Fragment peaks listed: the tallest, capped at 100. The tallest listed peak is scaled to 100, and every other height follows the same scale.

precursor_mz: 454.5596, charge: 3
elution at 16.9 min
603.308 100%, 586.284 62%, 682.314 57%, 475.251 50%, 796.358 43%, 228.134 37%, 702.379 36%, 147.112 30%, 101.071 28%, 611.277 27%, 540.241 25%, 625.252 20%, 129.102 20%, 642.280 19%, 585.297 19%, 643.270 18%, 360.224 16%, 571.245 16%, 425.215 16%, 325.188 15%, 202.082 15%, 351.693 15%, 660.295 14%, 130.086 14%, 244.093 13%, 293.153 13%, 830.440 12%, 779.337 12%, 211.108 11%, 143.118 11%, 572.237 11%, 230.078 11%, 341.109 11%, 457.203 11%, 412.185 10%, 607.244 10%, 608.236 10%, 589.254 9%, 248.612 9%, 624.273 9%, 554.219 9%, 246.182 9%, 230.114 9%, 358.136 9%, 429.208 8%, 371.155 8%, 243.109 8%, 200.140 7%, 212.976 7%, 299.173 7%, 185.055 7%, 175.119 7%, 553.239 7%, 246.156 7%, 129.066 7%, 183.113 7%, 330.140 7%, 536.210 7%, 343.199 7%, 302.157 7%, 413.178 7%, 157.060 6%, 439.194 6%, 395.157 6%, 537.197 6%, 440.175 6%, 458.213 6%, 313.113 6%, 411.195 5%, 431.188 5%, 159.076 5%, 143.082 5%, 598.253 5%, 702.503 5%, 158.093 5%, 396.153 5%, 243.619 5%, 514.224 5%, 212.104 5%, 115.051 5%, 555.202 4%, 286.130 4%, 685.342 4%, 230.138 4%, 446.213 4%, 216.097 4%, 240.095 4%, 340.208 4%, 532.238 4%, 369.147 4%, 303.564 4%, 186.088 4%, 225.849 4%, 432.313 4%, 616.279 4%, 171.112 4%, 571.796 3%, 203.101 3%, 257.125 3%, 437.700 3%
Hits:
#1 SNQTTGAVQDNVK | 99%
PTMs: none
Theoretical neutral mass: 1360.6583 Da
From protein: Aquaporin-1 (AQP1, P47865)
Protein's organism: Bos taurus
Measured neutral mass: 1360.657 Da
Ions assigned:
147.112: y1 +K
246.182: y2 +V
360.224: y3 +N
475.251: y4 +D
603.308: y5 +Q
302.157: y5++
702.379: y6 +V
351.693: y6++
830.440: y8 +GA
202.082: b2 +SN
330.140: b3 +Q
431.188: b4 +T
532.238: b5 +T
589.254: b6 +G
660.295: b7 +A
129.102: y1-H2O
130.086: y1-NH3
343.199: y3-NH3
585.297: y5-H2O
586.284: y5-NH3
293.153: y5-H2O++
685.342: y6-NH3
571.796: y11-H2O++
185.055: b2-NH3
313.113: b3-NH3
413.178: b4-H2O
514.224: b5-H2O
571.245: b6-H2O
572.237: b6-NH3
642.280: b7-H2O
643.270: b7-NH3
129.066: internal-GA
143.118: internal-AV-CO
159.076: internal-TG
171.112: internal-AV
200.140: internal-VQ-CO
203.101: internal-TT
212.104: internal-QT-H2O
216.097: internal-QD-CO
228.134: internal-VQ
230.078: internal-DN
230.114: internal-QT
243.109: internal-NQ
244.093: internal-QD
299.173: internal-AVQ
358.136: internal-QDN
457.203: internal-VQDN
101.071: Q immonium

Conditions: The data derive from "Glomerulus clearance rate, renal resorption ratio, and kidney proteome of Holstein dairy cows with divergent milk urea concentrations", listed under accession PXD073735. Organism: Bos taurus. Experimental condition: strain: German Holstein; material: kidney cortex and medulla; medium: total mixed ration, 15% crude protein. Enzyme used for proteolysis: trypsin. The data come from Q Exactive HF.